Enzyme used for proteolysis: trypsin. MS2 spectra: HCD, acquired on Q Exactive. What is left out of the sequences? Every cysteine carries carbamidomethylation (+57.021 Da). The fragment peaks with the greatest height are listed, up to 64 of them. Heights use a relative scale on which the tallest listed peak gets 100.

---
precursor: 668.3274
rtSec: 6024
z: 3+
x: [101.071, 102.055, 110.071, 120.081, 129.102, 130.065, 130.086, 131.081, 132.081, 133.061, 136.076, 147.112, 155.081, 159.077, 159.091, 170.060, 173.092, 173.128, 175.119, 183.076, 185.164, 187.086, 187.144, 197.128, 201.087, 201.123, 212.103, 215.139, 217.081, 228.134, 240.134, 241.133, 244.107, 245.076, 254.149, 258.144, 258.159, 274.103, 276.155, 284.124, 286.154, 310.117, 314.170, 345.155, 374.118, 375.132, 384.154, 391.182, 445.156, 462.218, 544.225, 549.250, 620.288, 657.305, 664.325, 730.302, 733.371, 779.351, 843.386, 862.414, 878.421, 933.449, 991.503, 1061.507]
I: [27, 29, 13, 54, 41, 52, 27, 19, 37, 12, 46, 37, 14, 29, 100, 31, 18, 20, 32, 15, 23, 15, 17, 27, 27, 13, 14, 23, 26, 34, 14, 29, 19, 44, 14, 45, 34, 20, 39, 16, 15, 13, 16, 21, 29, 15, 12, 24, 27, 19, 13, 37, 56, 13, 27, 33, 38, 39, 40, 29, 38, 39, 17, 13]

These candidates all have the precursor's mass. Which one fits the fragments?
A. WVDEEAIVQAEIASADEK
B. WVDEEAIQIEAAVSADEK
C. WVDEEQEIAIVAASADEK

Candidate A. Tally of matched b and y ions: 13 for A, 8 for B and 7 for C.

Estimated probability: 0.99
Marked peaks: immonium W at 159.091, y6+ at 620.288, y2-H2O+ at 258.144, y1-H2O+ at 129.102, b7+ at 843.386, y9+ at 933.449, y2+ at 276.155, y7+ at 733.371, y5+ at 549.250, y1+ at 147.112, a2+ at 258.159, b6+ at 730.302, y8+ at 862.414, immonium E at 102.055, int. DEE at 374.118, int. DEEA at 445.156, immonium Q at 101.071, y1-NH3+ at 130.086, y3+ at 391.182, int. SAD at 274.103, y4+ at 462.218, int. EAI at 314.170, b2+ at 286.154, y3-H2O++ at 187.086, y10+ at 1061.507